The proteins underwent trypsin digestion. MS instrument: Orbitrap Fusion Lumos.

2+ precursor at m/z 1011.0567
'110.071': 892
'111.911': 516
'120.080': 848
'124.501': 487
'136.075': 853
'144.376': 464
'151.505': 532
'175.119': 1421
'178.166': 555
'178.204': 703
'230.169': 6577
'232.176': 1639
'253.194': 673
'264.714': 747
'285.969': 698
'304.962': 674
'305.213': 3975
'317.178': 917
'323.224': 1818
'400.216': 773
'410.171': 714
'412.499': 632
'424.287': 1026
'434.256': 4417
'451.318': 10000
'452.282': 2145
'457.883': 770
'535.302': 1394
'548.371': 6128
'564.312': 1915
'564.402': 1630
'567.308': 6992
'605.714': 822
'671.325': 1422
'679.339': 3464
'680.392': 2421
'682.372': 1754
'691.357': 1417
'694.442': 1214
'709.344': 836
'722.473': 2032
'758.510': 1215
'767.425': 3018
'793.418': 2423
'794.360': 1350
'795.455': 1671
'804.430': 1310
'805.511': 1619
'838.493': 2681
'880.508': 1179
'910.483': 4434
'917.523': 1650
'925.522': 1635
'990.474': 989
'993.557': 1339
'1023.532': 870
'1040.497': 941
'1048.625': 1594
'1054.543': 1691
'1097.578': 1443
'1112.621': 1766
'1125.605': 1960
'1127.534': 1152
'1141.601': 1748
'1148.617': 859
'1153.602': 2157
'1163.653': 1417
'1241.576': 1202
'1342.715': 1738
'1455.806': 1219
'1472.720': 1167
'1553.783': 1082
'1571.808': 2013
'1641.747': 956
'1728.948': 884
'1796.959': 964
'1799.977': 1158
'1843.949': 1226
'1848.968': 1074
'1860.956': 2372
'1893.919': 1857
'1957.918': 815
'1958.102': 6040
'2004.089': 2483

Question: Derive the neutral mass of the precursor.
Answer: Take the m/z, subtract 1.00728, multiply what remains by 2, and you get 2020.099 Da.

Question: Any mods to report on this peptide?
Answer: Yes. On the peptide: a TMTpro tag on the N-terminus and a TMTpro tag on K14.

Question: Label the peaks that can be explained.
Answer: 451.318 [y1 +K[TMTpro]], 694.442 [y4 +GSV], 838.493 [y6 +GS], 925.522 [y7 +S], 1141.601 [y9 +ES], 452.282 [b1 +[TMTpro]-F], 567.308 [b2 +D], 680.392 [b3 +L], 767.425 [b4 +S], 880.508 [b5 +I], 424.287 [a1], 120.080 [immonium F], 305.213 [tag ion]

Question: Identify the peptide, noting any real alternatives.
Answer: [TMTpro]-FDLSIESSGSGSVK[TMTpro] (prob. 0.99)

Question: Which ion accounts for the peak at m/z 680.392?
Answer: Assignment for m/z 680.392: b3, i.e. the first 3 residues (FDL), charge 1+.